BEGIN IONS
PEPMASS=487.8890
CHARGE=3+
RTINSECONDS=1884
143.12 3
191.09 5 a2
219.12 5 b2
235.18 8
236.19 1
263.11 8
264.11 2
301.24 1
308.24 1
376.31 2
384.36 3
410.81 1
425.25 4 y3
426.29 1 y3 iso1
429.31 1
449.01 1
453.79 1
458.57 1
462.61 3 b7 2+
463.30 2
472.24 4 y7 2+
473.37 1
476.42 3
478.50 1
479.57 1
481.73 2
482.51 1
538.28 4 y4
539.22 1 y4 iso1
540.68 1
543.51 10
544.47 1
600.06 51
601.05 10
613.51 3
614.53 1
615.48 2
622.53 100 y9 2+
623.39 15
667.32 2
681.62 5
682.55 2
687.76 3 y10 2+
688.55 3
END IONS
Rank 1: SMYHEFEIFMK
Reliability: very strong
Modified residues: none
Intensity explained: 46%
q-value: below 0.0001
Observed mass: 1460.645 Da

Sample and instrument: The sample analysed here came from Eubacterium limosum. Experimental condition: strain: ATCC 8486; material: cells; medium: defined medium with 50 mM proline betaine; treatment: growth substrate proline betaine. The proteins were cleaved with trypsin. The instrument in this experiment was Orbitrap Fusion. Low-resolution MS/MS; allow 0.5 m/z on fragment masses.